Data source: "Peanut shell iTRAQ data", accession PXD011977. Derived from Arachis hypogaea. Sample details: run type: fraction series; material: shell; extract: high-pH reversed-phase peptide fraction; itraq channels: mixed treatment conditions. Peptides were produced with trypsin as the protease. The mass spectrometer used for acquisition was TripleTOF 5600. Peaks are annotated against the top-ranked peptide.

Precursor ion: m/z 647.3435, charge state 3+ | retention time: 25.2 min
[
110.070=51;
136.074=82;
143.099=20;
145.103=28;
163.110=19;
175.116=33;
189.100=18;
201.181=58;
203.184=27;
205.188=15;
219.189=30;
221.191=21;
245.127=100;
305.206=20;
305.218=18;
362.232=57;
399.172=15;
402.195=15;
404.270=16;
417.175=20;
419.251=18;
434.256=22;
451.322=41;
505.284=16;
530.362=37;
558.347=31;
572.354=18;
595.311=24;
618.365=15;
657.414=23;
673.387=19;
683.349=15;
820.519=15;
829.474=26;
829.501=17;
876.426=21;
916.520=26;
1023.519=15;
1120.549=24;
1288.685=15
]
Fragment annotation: y1 +R at 175.116, y8 at 876.426, y9 +F at 1023.519, y10 +P at 1120.549, b1 +(+304.21)-G at 362.232, b3 +PV at 558.347, b4 +V at 657.414, y2-NH3 at 245.127, a3 at 530.362, int FGHG at 399.172, H immonium at 110.070, Y immonium at 136.074
Suggested sequence: (+304.21)-GPVVYPFGHGLSYSR
P(correct): 99%
Mods: an iTRAQ 8-plex tag on the N-terminus | Monoisotopic mass: 1939.0259 Da | Precursor mass error: -8.9 ppm | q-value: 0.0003 | Measured neutral mass: 1939.009 Da | Order not shown by the fragments: P2-V3, G8-S14